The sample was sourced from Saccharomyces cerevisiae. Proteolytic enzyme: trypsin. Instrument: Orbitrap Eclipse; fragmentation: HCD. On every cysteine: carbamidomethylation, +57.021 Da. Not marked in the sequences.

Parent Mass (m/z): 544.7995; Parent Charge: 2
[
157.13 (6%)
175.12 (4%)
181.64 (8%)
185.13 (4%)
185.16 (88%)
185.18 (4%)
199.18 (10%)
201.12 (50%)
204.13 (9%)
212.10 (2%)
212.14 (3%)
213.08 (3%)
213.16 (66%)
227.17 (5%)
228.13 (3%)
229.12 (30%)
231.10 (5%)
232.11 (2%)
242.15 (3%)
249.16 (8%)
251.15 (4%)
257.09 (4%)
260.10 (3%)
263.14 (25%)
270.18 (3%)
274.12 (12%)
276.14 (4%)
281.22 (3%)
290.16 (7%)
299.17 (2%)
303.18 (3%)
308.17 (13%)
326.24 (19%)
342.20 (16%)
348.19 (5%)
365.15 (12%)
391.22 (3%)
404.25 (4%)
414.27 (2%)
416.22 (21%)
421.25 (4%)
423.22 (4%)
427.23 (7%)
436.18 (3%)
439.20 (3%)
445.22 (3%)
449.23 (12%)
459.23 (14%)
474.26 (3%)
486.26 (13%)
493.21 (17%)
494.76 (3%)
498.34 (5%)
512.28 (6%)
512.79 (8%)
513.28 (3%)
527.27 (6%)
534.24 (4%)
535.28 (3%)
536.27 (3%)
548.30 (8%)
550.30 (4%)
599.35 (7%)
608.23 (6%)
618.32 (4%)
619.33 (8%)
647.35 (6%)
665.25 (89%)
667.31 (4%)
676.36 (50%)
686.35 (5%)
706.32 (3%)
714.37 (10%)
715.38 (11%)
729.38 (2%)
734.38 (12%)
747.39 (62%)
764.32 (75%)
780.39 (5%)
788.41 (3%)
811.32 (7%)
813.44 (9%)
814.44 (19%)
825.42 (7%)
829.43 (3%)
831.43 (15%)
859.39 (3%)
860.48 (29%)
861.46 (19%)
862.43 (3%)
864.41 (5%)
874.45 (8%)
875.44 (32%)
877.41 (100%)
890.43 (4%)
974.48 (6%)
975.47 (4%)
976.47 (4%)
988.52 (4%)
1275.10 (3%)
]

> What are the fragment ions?
204.13 -> y2 +GK, 348.19 -> y4 +GS, 449.23 -> y5 +T, 548.30 -> y6 +V, 619.33 -> y7 +A, 676.36 -> y8 +G, 747.39 -> y9 +A, 860.48 -> y10 +I, 229.12 -> b2 +DI, 342.20 -> b3 +I, 729.38 -> y9-H2O, 201.12 -> a2, 228.13 -> internal GAV, 242.15 -> internal IAG, 299.17 -> internal AGAV

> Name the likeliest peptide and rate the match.
DIIAGAVTGSGK
Conf.: confident, 99%

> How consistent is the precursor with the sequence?
The deviation from the calculated m/z of 544.8009 is -2.7 ppm.

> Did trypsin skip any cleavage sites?
No, none.

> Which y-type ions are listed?
y2, y4, y5, y6, y7, y8, y9 and y10.